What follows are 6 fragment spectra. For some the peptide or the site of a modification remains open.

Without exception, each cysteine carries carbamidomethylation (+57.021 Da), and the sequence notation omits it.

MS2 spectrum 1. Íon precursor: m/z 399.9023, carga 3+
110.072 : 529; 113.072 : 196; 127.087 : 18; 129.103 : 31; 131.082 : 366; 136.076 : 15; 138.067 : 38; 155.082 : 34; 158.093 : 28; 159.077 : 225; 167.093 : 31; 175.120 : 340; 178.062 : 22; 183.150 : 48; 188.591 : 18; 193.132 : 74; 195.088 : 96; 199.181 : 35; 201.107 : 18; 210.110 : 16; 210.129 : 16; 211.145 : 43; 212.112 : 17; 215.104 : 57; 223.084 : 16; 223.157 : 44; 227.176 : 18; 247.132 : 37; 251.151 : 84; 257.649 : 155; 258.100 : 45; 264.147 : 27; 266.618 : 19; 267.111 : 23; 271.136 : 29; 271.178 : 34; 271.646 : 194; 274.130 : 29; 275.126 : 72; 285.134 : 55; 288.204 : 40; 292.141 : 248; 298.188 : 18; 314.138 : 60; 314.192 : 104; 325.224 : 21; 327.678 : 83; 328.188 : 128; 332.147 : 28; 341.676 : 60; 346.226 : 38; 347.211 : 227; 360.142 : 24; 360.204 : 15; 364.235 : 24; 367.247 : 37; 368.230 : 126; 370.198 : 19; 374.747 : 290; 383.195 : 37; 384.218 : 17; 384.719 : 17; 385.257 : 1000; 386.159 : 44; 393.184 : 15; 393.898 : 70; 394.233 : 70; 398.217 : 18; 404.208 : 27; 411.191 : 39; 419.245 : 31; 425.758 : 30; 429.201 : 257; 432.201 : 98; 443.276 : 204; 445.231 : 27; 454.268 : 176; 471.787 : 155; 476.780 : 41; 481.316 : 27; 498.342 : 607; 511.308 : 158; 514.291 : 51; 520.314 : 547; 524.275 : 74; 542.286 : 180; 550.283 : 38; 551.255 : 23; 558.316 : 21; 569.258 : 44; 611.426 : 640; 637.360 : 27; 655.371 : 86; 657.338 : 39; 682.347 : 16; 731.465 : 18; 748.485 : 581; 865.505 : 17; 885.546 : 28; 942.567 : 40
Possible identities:
1. GTPGHHLLPLR (secure)
Modified residues: none | Chemical formula: C54H88N18O13 | Species: Homo sapiens
Matched peaks: immonium H = 110.07; int(PG-CO) = 127.09; a2 = 131.08; int(PG) = 155.08; y1-NH3 = 158.09; b2 = 159.08; int(GH-CO) = 167.09; y1 = 175.12; int(LP-CO) = 183.15; y3^2+ = 193.13; int(GH) = 195.09; int(LL-CO) = 199.18; int(LP) = 211.15; int(HL-CO) = 223.16; int(LL) = 227.18; int(HH-CO) = 247.13; int(HL) = 251.15; y2-NH3 = 271.18; int(HH) = 275.13; b6-H2O^2+ = 285.13; y2 = 288.20; int(PGH) = 292.14; int(GHH) = 332.15; b7-H2O^2+ = 341.68; y9^3+ = 347.21; int(HLL) = 364.24; y3-H2O = 367.25; y3-NH3 = 368.23; y6^2+ = 374.75; y3 = 385.26; p-H2O^3+ = 393.90; p-H2O^3+ isotope = 394.23; b8-H2O^2+ = 398.22; int(PGHH) = 429.20; b5-H2O = 432.20; y7^2+ = 443.28; int(GHHL) = 445.23; y8^2+ = 471.79; y4-NH3 = 481.32; y4 = 498.34; y9^2+ = 520.31; int(PGHHL) = 542.29; b6-H2O = 569.26; y5 = 611.43; int(PGHHLL) = 655.37; b7-H2O = 682.35; y6-NH3 = 731.47; y6 = 748.49; y7 = 885.55; y8 = 942.57

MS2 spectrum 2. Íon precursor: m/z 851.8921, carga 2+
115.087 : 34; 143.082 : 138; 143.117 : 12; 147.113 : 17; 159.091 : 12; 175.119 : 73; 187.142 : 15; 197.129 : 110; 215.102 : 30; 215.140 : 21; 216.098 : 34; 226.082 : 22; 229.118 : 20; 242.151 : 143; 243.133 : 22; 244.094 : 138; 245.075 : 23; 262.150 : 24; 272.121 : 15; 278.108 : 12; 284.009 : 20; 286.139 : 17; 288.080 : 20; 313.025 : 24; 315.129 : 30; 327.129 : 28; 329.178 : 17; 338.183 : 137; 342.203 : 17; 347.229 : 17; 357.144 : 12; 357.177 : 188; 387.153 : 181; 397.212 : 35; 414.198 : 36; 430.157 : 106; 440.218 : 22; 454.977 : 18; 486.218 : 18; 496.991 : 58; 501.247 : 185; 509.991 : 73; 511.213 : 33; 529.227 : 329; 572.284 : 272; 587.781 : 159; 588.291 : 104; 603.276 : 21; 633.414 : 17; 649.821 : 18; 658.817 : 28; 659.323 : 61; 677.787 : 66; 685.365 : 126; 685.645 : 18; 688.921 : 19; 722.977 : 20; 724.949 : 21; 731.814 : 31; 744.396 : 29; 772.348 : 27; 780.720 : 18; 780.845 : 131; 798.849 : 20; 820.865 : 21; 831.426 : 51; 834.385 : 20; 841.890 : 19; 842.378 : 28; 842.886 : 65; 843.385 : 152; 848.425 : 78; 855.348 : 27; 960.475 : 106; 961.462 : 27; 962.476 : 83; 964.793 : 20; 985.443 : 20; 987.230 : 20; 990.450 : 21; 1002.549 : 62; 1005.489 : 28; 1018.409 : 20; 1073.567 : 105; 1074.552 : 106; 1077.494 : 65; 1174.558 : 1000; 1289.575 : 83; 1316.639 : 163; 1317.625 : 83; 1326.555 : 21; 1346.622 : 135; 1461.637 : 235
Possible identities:
1. AAVDGDPDNYIAYYR (secure)
Modified residues: none | Chemical formula: C76H107N19O26 | Species: Homo sapiens
Matched peaks: a2 = 115.09; b2 = 143.08; y1 = 175.12; int(VD) = 215.10; b3 = 242.15; int(AVD) = 286.14; int(PDN) = 327.13; y2 = 338.18; b4 = 357.18; int(VDGD) = 387.15; b5 = 414.20; y3 = 501.25; b6-H2O = 511.21; b6 = 529.23; y4 = 572.28; y9^2+ = 587.78; int(PDNYI) = 603.28; y5 = 685.37; y13-NH3^2+ = 772.35; y13^2+ = 780.85; p-H2O^2+ = 842.89; p-NH3^2+ = 843.39; y6 = 848.43; b9 = 855.35; y7 = 962.48; b10 = 1018.41; y8 = 1077.49; y9 = 1174.56; y10 = 1289.58; y12 = 1461.64

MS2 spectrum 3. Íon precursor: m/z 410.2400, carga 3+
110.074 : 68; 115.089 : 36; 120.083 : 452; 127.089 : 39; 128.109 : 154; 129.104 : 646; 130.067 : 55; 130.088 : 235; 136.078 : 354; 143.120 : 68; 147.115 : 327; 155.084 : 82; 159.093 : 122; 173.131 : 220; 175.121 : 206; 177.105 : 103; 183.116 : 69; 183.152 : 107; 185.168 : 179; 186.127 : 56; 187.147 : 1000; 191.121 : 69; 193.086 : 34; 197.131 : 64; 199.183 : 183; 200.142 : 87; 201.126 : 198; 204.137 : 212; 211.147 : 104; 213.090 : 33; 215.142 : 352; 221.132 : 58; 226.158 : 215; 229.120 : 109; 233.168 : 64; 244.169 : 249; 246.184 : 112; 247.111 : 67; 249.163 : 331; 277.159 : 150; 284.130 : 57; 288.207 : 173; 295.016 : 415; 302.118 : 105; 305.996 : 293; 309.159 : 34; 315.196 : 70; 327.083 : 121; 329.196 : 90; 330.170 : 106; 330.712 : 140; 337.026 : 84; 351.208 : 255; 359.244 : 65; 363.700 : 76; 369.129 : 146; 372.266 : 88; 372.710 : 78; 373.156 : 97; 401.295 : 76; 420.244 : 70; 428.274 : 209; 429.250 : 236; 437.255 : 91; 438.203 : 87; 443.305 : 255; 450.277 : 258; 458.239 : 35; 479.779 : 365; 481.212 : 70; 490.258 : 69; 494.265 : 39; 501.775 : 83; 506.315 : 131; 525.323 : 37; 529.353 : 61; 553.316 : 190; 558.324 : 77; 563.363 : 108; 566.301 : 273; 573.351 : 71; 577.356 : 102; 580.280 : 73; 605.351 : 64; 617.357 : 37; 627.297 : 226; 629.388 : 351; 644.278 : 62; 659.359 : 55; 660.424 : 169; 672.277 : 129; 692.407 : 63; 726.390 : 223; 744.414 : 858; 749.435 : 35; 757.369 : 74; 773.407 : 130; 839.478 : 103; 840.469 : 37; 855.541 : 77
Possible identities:
1. (+43.01)-KVTLDWAKPK (favoured)
2. K(+43.01)VTLDWAKPK (outside chance)
Species: Homo sapiens
Matched peaks under the best match: b2-H2O^2+ = 127.09; y1-H2O = 129.10; y1-NH3 = 130.09; y1 = 147.12; immonium W = 159.09; y2-H2O = 226.16; y2 = 244.17; y5^2+ = 315.20; int(TLD) = 330.17; y3 = 372.27; y6^2+ = 372.71; int(DWA) = 373.16; y7-H2O^2+ = 420.24; y7^2+ = 429.25; y4 = 443.31; y8^2+ = 479.78; y5 = 629.39; y6 = 744.41; y7-NH3 = 840.47

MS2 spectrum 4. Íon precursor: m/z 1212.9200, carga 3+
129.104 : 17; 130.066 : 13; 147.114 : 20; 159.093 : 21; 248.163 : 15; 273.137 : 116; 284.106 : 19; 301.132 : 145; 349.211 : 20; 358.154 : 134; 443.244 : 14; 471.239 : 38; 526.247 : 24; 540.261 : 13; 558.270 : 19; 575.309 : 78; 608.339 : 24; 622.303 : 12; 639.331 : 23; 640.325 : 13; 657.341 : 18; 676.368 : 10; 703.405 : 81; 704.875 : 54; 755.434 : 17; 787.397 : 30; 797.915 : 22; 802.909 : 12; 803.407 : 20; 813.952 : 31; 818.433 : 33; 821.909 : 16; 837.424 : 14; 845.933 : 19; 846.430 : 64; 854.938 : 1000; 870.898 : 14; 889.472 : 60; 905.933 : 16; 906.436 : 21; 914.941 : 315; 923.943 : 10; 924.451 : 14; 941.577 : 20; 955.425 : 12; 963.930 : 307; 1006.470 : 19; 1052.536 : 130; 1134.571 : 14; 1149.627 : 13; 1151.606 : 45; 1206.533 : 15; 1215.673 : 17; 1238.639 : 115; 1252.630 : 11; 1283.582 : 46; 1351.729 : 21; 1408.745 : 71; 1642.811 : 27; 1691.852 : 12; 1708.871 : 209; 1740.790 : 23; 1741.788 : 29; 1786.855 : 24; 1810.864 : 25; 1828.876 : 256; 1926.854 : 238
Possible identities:
1. RDTKTYMLAFDVN(+0.98)DEKNWGLSVYADKPETTK (uncertain)
2. RDTKTYMLAFDVNDEKNWGLSVYADKPETTK via the M+1 peak (outside chance)
3. RDTKTYMLAFDVNDEKN(+0.98)WGLSVYADKPETTK (outside chance)
Species: Homo sapiens
Matched peaks under the best match: y1-H2O = 129.10; y1 = 147.11; immonium W = 159.09; y2 = 248.16; int(NW-CO) = 273.14; int(NW) = 301.13; y3 = 349.21; int(NWG) = 358.15; int(NWGL) = 471.24; int(EKNW) = 558.27; y5 = 575.31; y12^2+ = 676.37; y6 = 703.41; y13^2+ = 704.88; y14^2+ = 797.92; y7 = 818.43; y15-H2O^2+ = 845.93; y15-NH3^2+ = 846.43; y15^2+ = 854.94; y8 = 889.47; y9 = 1052.54; y10-NH3 = 1134.57; y10 = 1151.61; y11 = 1238.64; y12 = 1351.73; y13 = 1408.75; y15-NH3 = 1691.85; y15 = 1708.87

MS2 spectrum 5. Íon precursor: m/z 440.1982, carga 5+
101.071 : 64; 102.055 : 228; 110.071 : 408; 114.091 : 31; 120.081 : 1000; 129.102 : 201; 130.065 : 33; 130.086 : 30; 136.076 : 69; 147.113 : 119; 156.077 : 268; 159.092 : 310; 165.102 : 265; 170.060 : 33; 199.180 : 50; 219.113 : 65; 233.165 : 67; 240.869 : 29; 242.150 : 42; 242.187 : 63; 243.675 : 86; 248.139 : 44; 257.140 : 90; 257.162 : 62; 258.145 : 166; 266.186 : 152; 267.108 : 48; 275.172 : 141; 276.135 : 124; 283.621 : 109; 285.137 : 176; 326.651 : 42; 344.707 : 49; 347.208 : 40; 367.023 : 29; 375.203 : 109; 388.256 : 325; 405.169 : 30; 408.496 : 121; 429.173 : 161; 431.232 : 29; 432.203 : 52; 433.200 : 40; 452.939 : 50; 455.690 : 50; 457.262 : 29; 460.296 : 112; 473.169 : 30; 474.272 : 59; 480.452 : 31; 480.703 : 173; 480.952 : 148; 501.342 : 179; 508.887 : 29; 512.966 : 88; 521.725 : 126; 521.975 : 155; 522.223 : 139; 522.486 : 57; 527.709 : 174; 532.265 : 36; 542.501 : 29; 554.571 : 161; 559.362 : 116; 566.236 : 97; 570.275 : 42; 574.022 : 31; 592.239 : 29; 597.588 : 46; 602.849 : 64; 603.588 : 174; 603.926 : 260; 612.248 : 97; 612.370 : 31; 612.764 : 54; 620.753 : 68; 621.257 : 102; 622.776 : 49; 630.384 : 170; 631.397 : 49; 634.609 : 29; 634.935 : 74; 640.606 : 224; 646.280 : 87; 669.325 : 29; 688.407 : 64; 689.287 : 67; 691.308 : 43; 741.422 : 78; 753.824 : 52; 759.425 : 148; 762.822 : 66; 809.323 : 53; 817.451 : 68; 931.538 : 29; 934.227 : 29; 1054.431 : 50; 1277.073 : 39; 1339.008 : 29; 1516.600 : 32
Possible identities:
1. LFQFHFHWGSTNEHGSEH (secure)
Modified residues: none | Chemical formula: C101H129N29O28 | Species: Homo sapiens
Matched peaks: immonium Q = 101.07; immonium E = 102.06; immonium H = 110.07; immonium F = 120.08; y1 = 156.08; immonium W = 159.09; a2 = 233.17; y2-H2O = 267.11; y5^2+ = 283.62; y7^2+ = 405.17; y4 = 429.17; int(FHF) = 432.20; y8^2+ = 455.69; y13^3+ = 508.89; y10^2+ = 527.71; y14^3+ = 554.57; y5 = 566.24; y15^3+ = 603.59; y15^3+ isotope = 603.93; y11-NH3^2+ = 612.25; y11^2+ = 620.75; y11^2+ isotope = 621.26; y16^3+ = 646.28; y12^2+ = 689.29; y13-H2O^2+ = 753.82; y13^2+ = 762.82; y7 = 809.32; y10 = 1054.43

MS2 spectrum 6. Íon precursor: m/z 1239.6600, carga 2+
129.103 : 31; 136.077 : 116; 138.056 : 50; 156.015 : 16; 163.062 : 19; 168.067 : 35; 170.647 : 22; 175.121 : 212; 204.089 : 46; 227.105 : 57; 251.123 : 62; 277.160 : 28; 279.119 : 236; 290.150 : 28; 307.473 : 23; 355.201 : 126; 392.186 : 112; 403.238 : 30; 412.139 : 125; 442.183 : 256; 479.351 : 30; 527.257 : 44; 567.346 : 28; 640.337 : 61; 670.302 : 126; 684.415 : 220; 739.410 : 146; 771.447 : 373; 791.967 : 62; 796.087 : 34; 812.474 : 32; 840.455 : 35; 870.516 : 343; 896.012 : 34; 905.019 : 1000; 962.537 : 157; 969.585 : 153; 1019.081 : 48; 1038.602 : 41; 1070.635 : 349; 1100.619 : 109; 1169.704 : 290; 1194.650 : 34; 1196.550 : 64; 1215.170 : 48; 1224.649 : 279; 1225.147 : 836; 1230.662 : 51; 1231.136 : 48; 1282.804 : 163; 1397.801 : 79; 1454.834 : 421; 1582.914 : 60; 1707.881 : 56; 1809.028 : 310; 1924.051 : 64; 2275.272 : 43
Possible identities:
1. MFYIDPEKGDIVTVVSPALLDR (secure)
Modified residues: none | Chemical formula: C113H180N26O34S | Species: Homo sapiens
Matched peaks: immonium Y = 136.08; y1 = 175.12; int(PE) = 227.11; a2 = 251.12; int(YI) = 277.16; b2 = 279.12; y2 = 290.15; int(PEK) = 355.20; int(YID) = 392.19; y3 = 403.24; b3 = 442.18; int(PEKGD) = 527.26; int(PEKGDI) = 640.34; b5 = 670.30; y6 = 684.42; y7 = 771.45; y15^2+ = 791.97; y8 = 870.52; y17-H2O^2+ = 896.01; y17^2+ = 905.02; y18^2+ = 962.54; y9 = 969.59; y19^2+ = 1019.08; y10 = 1070.64; y20^2+ = 1100.62; y11 = 1169.70; b10 = 1196.55; p-H2O^2+ = 1230.66; p-NH3^2+ = 1231.14; y12 = 1282.80; y13 = 1397.80; y14 = 1454.83; y15 = 1582.91; b15 = 1707.88; y17 = 1809.03; y18 = 1924.05

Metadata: Derived from Homo sapiens. Acquired with HCD fragmentation.